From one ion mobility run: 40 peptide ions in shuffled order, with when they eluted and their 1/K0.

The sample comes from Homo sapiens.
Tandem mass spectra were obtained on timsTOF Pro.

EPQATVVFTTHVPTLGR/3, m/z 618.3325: 63.1 min, 1/K0 0.900
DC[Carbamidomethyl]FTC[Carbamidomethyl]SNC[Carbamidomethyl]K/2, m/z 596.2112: 19.9 min, 1/K0 0.875
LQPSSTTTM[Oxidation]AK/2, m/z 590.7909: 16.8 min, 1/K0 0.909
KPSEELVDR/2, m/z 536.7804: 18.4 min, 1/K0 0.852
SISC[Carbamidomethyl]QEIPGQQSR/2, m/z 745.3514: 32.3 min, 1/K0 0.983
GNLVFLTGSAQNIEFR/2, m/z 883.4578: 77.7 min, 1/K0 1.108
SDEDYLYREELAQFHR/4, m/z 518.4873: 57.3 min, 1/K0 0.797
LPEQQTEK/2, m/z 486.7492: 12.6 min, 1/K0 0.788
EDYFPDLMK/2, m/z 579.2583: 67.3 min, 1/K0 0.901
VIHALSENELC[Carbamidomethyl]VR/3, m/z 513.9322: 44.5 min, 1/K0 0.828
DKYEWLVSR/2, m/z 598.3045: 46.6 min, 1/K0 0.901
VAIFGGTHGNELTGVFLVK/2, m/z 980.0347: 77.8 min, 1/K0 1.224
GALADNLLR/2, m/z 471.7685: 48.0 min, 1/K0 0.835
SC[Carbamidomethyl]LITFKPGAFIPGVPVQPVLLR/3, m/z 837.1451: 97.7 min, 1/K0 0.958
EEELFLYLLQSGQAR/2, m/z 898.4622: 93.8 min, 1/K0 1.117
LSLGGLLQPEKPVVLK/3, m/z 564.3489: 72.8 min, 1/K0 0.897
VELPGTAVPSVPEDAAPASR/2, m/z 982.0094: 61.4 min, 1/K0 1.147
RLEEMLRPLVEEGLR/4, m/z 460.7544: 66.5 min, 1/K0 0.785
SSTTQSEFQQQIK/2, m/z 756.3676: 32.6 min, 1/K0 1.000
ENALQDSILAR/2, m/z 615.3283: 51.9 min, 1/K0 0.919
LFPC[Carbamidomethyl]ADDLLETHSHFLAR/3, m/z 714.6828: 71.0 min, 1/K0 0.967
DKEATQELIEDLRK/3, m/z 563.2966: 47.8 min, 1/K0 0.835
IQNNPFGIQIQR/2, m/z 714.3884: 59.2 min, 1/K0 0.988
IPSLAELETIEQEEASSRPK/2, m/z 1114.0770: 73.1 min, 1/K0 1.306
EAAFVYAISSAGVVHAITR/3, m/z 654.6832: 76.8 min, 1/K0 0.992
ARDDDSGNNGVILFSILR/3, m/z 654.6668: 82.8 min, 1/K0 0.930
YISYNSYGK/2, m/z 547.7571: 31.8 min, 1/K0 0.879
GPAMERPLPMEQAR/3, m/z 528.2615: 37.4 min, 1/K0 0.777
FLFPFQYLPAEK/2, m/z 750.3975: 94.7 min, 1/K0 0.989
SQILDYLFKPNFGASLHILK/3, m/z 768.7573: 92.6 min, 1/K0 0.970
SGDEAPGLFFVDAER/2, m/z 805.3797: 73.4 min, 1/K0 1.036
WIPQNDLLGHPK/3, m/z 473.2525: 48.8 min, 1/K0 0.760
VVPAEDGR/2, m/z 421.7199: 14.7 min, 1/K0 0.779
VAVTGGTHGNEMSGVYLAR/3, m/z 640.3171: 43.1 min, 1/K0 0.951
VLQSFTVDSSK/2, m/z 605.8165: 40.5 min, 1/K0 0.949
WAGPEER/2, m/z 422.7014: 23.2 min, 1/K0 0.778
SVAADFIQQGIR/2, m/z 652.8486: 58.1 min, 1/K0 0.932
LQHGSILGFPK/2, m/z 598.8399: 45.4 min, 1/K0 0.952
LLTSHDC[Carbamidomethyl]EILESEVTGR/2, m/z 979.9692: 58.4 min, 1/K0 1.147
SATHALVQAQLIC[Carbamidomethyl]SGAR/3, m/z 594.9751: 44.4 min, 1/K0 0.879